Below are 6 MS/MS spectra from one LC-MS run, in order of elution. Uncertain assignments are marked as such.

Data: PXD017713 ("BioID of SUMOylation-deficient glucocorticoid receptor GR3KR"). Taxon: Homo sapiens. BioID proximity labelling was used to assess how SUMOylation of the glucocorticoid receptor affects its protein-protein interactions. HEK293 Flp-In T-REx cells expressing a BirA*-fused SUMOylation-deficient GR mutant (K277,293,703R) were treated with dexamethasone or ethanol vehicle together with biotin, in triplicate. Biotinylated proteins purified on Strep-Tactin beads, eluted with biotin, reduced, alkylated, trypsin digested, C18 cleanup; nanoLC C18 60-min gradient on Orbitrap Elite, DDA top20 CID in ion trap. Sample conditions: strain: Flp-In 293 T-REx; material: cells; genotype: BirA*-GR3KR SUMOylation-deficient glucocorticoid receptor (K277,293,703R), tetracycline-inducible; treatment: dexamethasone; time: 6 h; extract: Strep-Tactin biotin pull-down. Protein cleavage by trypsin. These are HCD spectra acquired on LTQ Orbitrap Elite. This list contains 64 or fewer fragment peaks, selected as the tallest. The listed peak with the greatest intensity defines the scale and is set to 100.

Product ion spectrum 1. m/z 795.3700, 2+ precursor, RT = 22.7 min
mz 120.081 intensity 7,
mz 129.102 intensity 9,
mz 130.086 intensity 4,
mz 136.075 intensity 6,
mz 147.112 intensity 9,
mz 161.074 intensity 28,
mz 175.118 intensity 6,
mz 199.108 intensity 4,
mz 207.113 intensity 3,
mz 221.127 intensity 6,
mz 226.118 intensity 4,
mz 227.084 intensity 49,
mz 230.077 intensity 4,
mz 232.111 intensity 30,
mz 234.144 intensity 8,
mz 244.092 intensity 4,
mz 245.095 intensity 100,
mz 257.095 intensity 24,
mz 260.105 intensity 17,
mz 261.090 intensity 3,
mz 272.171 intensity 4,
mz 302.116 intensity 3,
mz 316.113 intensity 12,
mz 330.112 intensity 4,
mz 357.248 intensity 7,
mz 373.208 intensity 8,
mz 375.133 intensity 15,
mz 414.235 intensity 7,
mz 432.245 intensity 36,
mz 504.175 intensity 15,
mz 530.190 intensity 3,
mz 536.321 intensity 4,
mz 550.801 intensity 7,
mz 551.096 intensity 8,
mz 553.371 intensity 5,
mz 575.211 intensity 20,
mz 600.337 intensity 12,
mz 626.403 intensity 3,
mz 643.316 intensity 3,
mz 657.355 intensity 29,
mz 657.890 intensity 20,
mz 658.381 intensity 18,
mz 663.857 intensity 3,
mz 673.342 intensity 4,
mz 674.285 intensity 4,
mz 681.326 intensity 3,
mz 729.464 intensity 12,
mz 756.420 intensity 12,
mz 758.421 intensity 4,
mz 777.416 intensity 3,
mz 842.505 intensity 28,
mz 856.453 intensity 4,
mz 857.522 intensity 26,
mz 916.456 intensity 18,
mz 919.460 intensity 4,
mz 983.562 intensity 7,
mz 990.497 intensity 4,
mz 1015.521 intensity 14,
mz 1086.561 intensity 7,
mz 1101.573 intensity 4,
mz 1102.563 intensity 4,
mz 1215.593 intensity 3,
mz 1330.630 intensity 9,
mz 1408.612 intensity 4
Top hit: [+57.0215]-MADEAVC[+57.0215]VGPAPTSK, probability 70%
Measured neutral mass: 1588.725 Da
Peak labels:
y1: 147.112
y2: 234.144
y4: 432.245
y6: 600.337
y7: 657.355
y8: 756.420
y9: 916.456
y10: 1015.521
y11: 1086.561
y12: 1215.593
y13: 1330.630
b2: 260.105
b3: 375.133
b4: 504.175
b5: 575.211
b6: 674.285
y1-18: 129.102
y1-17: 130.086
y4-18: 414.235
a1: 161.074
a2: 232.111
int. GPA: 226.118
int. ADE: 316.113

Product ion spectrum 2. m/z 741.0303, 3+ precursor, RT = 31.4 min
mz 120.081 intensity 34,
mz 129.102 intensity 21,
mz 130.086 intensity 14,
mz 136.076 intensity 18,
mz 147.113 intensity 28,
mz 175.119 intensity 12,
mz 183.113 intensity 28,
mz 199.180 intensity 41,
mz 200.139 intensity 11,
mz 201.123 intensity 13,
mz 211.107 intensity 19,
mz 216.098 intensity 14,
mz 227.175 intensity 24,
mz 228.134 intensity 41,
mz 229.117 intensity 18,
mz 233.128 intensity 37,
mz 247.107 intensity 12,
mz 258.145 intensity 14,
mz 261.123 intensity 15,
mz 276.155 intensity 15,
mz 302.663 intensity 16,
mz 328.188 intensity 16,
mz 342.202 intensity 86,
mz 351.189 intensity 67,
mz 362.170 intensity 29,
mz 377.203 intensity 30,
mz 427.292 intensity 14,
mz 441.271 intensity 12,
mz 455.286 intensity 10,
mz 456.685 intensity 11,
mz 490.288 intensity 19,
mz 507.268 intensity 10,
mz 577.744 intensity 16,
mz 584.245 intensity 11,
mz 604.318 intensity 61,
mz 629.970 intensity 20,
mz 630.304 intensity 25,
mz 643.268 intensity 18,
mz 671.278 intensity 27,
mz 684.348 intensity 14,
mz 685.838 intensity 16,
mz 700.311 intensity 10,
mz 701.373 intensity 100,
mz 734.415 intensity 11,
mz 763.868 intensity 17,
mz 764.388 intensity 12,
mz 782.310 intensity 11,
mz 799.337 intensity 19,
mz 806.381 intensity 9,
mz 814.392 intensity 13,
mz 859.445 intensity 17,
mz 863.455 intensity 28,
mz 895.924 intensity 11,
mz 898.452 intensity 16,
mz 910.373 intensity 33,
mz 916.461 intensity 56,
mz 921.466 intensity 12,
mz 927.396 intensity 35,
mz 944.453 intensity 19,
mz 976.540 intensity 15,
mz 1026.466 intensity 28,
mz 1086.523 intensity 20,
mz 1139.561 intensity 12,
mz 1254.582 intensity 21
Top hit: [+42.0106]-FGQAATM[+15.9949]EGIGAIGGTPPAFNR, probability 40%
Measured neutral mass: 2220.069 Da
Peak labels:
y1: 175.119
y4: 507.268
y5: 604.318
y5^2+: 302.663
y6: 701.373
y6^2+: 351.189
y8: 859.445
y9: 916.461
b2: 247.107
y6-17: 684.348
y9-18: 898.452
int. GGT: 216.098
int. GIG: 228.134
imm. F: 120.081

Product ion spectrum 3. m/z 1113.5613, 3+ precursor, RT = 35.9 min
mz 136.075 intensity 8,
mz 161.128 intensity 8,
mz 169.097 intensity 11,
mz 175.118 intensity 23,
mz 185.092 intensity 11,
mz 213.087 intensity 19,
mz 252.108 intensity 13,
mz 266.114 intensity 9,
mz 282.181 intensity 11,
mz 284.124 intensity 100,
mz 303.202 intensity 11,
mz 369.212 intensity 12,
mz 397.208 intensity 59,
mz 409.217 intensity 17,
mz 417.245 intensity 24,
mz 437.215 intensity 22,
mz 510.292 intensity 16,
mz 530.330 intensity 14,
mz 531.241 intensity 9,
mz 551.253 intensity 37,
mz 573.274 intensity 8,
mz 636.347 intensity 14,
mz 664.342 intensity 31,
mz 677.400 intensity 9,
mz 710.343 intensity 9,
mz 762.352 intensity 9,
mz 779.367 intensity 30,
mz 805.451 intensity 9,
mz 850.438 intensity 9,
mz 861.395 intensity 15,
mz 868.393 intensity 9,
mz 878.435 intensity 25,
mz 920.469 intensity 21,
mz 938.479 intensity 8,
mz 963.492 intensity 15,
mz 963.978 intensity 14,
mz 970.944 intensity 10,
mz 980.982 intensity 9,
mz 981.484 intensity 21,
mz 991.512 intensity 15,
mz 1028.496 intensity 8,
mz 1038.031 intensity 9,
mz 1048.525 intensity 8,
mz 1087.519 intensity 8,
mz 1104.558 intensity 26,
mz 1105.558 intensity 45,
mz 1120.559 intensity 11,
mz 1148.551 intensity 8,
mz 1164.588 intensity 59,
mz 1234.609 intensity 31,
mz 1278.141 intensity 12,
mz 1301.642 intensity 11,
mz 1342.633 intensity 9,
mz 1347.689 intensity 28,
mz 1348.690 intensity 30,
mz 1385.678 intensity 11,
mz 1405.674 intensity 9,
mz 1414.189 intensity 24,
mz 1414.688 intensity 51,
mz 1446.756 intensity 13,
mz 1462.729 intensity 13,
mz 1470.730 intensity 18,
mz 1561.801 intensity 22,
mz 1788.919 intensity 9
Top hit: DPALIGSETGANHISPFLSQHPFPLHSSSHR selected as M+2, probability 85%
Modified residues: none; Explained intensity: 42%; Bond coverage: 11 of 30; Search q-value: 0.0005; Measured neutral mass: 3337.662 Da (M+2 peak); Residues whose order the peaks leave open: D1-P2, S7-I14, S15-Q20, P22-F23, P24-H26, S27-H30
Peak labels:
y1: 175.118
y5: 573.274
y8: 920.469
y10: 1164.588
y11: 1301.642
y17^2+: 980.982
y25^2+: 1385.678
y26^2+: 1414.189
y27^2+: 1470.730
b2: 213.087
b3: 284.124
b4: 397.208
b5: 510.292
y26-17^2+: 1405.674
b3-18: 266.114
a2: 185.092
a4: 369.212
int. PAL: 282.181
y17^2+ M+1: 981.484
y26^2+ M+1: 1414.688

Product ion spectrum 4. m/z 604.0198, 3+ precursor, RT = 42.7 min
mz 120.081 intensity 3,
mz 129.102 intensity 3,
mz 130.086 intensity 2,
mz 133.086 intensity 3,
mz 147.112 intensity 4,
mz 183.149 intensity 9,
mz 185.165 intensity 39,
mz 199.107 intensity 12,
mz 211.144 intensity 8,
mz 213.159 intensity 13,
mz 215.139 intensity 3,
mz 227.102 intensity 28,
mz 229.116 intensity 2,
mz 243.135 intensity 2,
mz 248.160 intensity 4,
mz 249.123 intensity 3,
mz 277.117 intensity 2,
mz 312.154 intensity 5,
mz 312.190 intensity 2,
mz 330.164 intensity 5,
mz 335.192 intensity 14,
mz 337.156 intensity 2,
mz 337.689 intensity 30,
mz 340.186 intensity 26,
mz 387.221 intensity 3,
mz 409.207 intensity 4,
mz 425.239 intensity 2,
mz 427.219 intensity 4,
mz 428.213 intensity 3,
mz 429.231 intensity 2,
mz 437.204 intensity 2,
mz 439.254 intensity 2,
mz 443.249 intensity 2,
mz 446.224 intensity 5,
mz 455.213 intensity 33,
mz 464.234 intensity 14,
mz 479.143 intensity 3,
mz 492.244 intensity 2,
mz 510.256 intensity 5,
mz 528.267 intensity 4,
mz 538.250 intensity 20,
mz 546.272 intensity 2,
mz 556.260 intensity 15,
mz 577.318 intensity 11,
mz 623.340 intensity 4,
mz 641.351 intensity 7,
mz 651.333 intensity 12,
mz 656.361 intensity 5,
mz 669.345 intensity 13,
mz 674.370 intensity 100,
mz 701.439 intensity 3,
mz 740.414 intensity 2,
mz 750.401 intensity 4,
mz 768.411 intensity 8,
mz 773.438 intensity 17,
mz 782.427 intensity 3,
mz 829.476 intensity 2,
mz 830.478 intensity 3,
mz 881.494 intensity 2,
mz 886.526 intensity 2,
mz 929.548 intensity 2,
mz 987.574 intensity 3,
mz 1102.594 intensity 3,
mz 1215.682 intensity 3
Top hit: RLVPELDTIVPLESTK, probability 90%
Modified residues: none; Explained intensity: 60%; Bond coverage: 11 of 15; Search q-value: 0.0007; Measured neutral mass: 1809.038 Da; Residues whose order the peaks leave open: R1-E5
Peak labels:
y1: 147.112
y2: 248.160
y3: 335.192
y4: 464.234
y5: 577.318
y6: 674.370
y6^2+: 337.689
y7: 773.438
y7^2+: 387.221
y8: 886.526
y9: 987.574
y10: 1102.594
y11: 1215.682
y1-18: 129.102
y1-17: 130.086
y4-18: 446.224
y6-18: 656.361
int. LDT-18: 312.154
int. LDT: 330.164
int. PEL: 340.186
int. PLES: 427.219
int. DTIV: 429.231
int. LVPE: 439.254
int. LDTI: 443.249
int. PELD: 455.213
int. PLEST: 528.267
int. PELDT: 556.260
int. PELDTI: 669.345

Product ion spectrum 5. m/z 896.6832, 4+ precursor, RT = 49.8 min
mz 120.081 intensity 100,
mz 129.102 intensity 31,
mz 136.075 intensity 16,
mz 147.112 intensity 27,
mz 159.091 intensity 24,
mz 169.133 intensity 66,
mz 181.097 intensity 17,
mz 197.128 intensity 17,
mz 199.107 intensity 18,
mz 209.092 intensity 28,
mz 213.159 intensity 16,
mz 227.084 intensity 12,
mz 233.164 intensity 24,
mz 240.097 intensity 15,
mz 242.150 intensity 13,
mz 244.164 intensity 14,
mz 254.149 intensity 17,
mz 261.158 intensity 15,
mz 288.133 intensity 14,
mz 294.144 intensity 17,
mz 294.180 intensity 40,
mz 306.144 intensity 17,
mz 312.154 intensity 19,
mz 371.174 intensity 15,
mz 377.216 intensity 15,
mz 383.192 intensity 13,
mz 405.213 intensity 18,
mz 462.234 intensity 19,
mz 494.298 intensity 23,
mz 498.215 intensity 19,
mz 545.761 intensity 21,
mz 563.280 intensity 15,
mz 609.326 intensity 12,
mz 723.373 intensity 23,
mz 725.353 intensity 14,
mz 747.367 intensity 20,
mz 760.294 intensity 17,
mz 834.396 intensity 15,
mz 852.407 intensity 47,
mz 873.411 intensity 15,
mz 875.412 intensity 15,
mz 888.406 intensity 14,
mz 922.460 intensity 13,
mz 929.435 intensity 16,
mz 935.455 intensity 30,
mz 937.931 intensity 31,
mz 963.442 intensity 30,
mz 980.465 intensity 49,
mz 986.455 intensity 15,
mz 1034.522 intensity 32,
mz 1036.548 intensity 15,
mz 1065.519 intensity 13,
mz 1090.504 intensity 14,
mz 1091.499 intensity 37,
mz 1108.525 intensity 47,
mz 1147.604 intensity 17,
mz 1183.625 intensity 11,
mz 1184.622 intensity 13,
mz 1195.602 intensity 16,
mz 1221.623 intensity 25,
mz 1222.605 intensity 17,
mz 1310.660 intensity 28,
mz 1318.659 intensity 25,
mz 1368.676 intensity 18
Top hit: EPPVGTTTSTQNKPMTWEDIFIQQENDSIFK selected as M+2, probability 80%; or EPPVGTTTSTQN[+0.9840]KPMTWEDIFIQQENDSIFK selected as M+1, probability 5%
Measured neutral mass: 3582.704 Da (M+2 peak)
Peak labels, taking the likeliest candidate:
y1: 147.112
y2: 294.180
y4: 494.298
y5: 609.326
y6: 723.373
y7: 852.407
y8: 980.465
y9: 1108.525
y11: 1368.676
y1-18: 129.102
y7-18: 834.396
y8-17: 963.442
y9-18: 1090.504
y9-17: 1091.499
y9-18^2+: 545.761
b2-18: 209.092
b3-18: 306.144
b4-18: 405.213
b5-18: 462.234
b6-18: 563.280
a2: 199.107
int. PV-28: 169.133
int. PV: 197.128
int. IF-28: 233.164
int. IQ: 242.150
int. PVG: 254.149
int. IF: 261.158
int. TW: 288.133
int. PMTWED: 760.294
imm. F: 120.081
imm. W: 159.091

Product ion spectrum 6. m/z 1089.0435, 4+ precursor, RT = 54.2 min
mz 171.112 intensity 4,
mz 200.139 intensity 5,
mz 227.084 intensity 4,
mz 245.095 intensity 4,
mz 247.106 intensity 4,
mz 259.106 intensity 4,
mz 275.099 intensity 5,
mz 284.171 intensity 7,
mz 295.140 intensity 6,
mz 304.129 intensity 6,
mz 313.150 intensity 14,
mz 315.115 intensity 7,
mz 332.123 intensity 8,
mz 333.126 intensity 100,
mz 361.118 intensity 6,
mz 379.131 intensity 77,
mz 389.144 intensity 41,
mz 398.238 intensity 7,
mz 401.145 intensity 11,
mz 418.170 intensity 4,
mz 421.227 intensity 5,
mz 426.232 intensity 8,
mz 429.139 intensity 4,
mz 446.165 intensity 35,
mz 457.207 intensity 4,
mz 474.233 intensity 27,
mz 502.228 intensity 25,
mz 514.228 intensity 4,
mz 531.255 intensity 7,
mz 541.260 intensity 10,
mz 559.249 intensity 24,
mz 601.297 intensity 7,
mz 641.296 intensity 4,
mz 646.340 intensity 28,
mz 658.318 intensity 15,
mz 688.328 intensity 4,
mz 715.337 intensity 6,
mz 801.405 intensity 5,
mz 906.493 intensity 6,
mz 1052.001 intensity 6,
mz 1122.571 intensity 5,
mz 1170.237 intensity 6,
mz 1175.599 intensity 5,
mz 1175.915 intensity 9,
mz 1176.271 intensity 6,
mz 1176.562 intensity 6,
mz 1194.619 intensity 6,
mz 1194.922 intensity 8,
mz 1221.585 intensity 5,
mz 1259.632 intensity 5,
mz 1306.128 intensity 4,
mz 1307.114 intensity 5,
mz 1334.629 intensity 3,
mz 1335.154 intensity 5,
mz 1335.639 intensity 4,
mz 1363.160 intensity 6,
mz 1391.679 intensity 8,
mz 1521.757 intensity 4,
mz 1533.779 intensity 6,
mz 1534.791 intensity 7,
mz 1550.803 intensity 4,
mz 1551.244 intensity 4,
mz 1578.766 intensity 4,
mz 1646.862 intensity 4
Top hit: QYNIVGLHTNIDFLLNLSGHPEFEAGNVHTDFIPQHHK selected as M+1, probability 25%; or QYNIVGLHTNIDFLLN[+0.9840]LSGHPEFEAGNVHTDFIPQHHK, probability 15%; or QYNIVGLHTN[+0.9840]IDFLLNLSGHPEFEAGNVHTDFIPQHHK, probability 10%
Measured neutral mass: 4352.145 Da (M+1 peak)
Peak labels, taking the likeliest candidate:
y2: 284.171
y3: 421.227
y5: 646.340
y7: 906.493
y9: 1122.571
y10: 1259.632
y18^2+: 1052.001
y23^2+: 1306.128
b2-17: 275.099
b3-17: 389.144
b4-17: 502.228
b5-17: 601.297
b6-17: 658.318